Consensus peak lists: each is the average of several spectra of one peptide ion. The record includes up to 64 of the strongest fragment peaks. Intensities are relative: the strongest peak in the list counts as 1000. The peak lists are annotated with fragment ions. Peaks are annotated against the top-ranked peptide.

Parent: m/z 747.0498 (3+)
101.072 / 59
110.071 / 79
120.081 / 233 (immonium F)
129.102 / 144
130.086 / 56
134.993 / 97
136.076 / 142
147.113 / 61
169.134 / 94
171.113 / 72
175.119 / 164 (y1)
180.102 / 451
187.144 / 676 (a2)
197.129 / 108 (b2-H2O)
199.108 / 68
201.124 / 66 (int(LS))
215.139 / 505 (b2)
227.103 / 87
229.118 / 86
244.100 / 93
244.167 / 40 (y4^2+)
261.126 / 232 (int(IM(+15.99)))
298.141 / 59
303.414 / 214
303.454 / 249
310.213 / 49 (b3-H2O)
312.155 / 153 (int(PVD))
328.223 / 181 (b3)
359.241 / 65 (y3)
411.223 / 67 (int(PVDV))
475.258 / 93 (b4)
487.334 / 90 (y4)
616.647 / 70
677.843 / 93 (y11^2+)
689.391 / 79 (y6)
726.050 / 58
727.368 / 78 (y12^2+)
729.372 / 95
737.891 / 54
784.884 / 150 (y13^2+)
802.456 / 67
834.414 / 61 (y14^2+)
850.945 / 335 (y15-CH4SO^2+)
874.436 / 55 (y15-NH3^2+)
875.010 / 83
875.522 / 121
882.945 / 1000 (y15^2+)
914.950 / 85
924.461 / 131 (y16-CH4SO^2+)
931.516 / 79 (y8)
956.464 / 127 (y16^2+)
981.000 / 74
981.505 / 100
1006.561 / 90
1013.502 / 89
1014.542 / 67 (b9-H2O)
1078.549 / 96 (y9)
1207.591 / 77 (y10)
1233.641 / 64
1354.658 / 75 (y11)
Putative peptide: TIIM(+15.99)PVDVFEM(+15.99)ELSDKAIR
Certainty: 0.99
Modifications: oxidation on M4 and oxidation on M11 | Explained intensity: 62%

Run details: The sample analysed here came from Escherichia coli. Method used for fragmentation: HCD.